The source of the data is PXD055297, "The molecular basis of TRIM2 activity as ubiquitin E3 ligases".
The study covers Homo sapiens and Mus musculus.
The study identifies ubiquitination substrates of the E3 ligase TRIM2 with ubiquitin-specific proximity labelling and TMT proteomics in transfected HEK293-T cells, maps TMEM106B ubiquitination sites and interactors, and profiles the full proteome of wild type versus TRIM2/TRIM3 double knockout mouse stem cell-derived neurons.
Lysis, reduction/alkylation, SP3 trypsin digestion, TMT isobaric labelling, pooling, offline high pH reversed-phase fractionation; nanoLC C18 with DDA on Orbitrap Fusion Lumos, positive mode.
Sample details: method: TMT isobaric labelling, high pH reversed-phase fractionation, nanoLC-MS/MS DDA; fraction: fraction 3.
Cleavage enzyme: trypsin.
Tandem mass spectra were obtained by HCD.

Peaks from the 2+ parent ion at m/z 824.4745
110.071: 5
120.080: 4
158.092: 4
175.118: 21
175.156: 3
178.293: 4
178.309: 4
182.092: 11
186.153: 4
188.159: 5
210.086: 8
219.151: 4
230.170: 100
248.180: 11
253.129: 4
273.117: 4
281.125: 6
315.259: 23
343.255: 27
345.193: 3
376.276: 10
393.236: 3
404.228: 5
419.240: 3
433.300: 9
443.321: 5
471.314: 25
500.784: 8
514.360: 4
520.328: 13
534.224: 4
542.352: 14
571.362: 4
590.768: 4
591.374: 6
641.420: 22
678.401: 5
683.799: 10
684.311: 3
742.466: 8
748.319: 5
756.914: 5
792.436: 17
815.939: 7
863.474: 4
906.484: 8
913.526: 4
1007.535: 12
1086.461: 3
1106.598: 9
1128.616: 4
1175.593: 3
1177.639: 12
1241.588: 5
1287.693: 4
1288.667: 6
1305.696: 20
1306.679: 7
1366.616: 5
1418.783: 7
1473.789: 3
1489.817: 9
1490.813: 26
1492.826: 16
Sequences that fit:
1. (+229.16)-IQAVTGNSQVFVR [99%]
Formula: C70[13C]4H123N20[15N]O21
Calculated mass: 1646.9307 Da
Intensity explained: 57%
Observed mass: 1646.934 Da
Cleavage: one end was not made by the enzyme
Order not shown by the fragments: G6-N7, S8-Q9, V10-V12
Peak identities: immonium F 120.080; y1-NH3+ 158.092; y1+ 175.118; intact tag 230.170; a1+ 315.259; b1+ 343.255; y3-NH3+ 404.228; a2+ 443.321; b2+ 471.314; a3+ 514.360; y4+ 520.328; b3+ 542.352; b4+ 641.420; b5+ 742.466; y8+ 906.484; b7+ 913.526; y9+ 1007.535; y10+ 1106.598; b9+ 1128.616; y11+ 1177.639; y12-H2O+ 1287.693; y12-NH3+ 1288.667; y12+ 1305.696